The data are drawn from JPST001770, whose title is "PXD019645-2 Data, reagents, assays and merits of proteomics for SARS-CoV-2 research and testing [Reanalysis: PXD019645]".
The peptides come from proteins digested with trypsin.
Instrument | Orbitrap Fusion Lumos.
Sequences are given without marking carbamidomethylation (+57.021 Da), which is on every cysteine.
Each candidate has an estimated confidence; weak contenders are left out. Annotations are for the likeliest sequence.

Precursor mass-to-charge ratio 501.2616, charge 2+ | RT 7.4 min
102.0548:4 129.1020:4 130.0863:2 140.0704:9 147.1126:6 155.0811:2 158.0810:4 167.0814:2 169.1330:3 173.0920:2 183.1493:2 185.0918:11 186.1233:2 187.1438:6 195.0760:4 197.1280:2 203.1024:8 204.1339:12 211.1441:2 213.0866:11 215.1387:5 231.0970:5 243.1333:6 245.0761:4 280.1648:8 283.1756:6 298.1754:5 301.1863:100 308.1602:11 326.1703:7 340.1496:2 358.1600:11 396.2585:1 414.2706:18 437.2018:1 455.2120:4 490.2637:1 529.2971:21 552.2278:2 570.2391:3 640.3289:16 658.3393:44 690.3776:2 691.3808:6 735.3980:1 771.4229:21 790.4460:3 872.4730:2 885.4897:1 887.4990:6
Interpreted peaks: 147.1126: y(1) +K | 204.1339: y(2) +G | 301.1863: y(3) +P | 414.2706: y(4) +L | 529.2971: y(5) +D | 658.3393: y(6) +E | 771.4229: y(7) +I | 872.4730: y(8) +T | 231.0970: b(2) +ET | 129.1020: y(1)-H2O | 130.0863: y(1)-NH3 | 186.1233: y(2)-H2O | 283.1756: y(3)-H2O | 396.2585: y(4)-H2O | 640.3289: y(6)-H2O | 213.0866: b(2)-H2O | 326.1703: b(3)-H2O | 455.2120: b(4)-H2O | 570.2391: b(5)-H2O | 102.0548: a(1) | 203.1024: a(2) | 155.0811: int. PG | 183.1493: int. LP-CO | 187.1438: int. TI-CO | 197.1280: int. TI-H2O | 211.1441: int. LP | 215.1387: int. TI | 243.1333: int. IE | 245.0761: int. ED | 340.1496: int. IED-H2O | 358.1600: int. IED
Top candidate: ETIEDLPGK
ID confidence: confident
Mods: none
Formula: C43H72N10O17
Calculated monoisotopic mass: 1000.5077 Da
Precursor mass error: +1.0 ppm
Matched intensity: 80%
Backbone bonds with an ion: 8 of 8
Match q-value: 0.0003
Precursor neutral mass: 1000.509 Da
Order not shown by the fragments: none